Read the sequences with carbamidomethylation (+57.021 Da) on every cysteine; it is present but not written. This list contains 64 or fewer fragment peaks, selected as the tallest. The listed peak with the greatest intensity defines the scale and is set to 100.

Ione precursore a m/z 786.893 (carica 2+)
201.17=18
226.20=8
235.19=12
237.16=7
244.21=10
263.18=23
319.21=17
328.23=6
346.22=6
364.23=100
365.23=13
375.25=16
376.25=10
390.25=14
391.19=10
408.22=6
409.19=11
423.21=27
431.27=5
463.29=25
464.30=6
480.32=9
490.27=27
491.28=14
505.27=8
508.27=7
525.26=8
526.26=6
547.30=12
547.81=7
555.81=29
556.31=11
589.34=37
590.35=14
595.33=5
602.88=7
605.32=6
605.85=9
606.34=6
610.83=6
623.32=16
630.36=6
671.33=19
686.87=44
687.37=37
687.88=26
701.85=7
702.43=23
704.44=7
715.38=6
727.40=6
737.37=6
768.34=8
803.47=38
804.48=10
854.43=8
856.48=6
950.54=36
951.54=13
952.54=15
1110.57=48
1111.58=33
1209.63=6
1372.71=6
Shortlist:
  TVYVCFTLVDMPK (confidence 0.99)
Elemental formula: C72H113N15O20S2; Share of listed intensity explained: 60%; Backbone bonds with an ion: 10 of 12; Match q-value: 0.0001; Protein match: Vacuolar v-SNARE NYV1 (NYV1, Q12255); Precursor neutral mass: 1571.771 Da
Peak annotations:
201.17=18 = b2
226.20=8 = y2-H2O
235.19=12 = unassigned
237.16=7 = unassigned
244.21=10 = y2
263.18=23 = unassigned
319.21=17 = unassigned
328.23=6 = unassigned
346.22=6 = b3-H2O
364.23=100 = b3
365.23=13 = b3 M+1
375.25=16 = y3
376.25=10 = unassigned
390.25=14 = unassigned
391.19=10 = unassigned
408.22=6 = unassigned
409.19=11 = unassigned
423.21=27 = unassigned
431.27=5 = unassigned
463.29=25 = b4
464.30=6 = b4 M+1
480.32=9 = unassigned
490.27=27 = y4
491.28=14 = unassigned
505.27=8 = unassigned
508.27=7 = unassigned
525.26=8 = unassigned
526.26=6 = unassigned
547.30=12 = unassigned
547.81=7 = unassigned
555.81=29 = y9++
556.31=11 = unassigned
589.34=37 = y5
590.35=14 = y5 M+1
595.33=5 = a5
602.88=7 = unassigned
605.32=6 = b5-H2O
605.85=9 = unassigned
606.34=6 = b5-NH3
610.83=6 = unassigned
623.32=16 = b5
630.36=6 = unassigned
671.33=19 = unassigned
686.87=44 = y11++
687.37=37 = unassigned
687.88=26 = unassigned
701.85=7 = unassigned
702.43=23 = y6
704.44=7 = unassigned
715.38=6 = unassigned
727.40=6 = y12-H2O++
737.37=6 = unassigned
768.34=8 = unassigned
803.47=38 = y7
804.48=10 = y7 M+1
854.43=8 = unassigned
856.48=6 = unassigned
950.54=36 = y8
951.54=13 = y8 M+1
952.54=15 = unassigned
1110.57=48 = y9
1111.58=33 = y9 M+1
1209.63=6 = y10
1372.71=6 = y11

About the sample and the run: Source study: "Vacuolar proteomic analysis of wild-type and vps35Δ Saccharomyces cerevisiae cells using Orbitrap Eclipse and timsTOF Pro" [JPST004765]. The sample was sourced from Saccharomyces cerevisiae. The enzyme used for digestion was trypsin. Fragment m/z values are accurate only to about 0.5.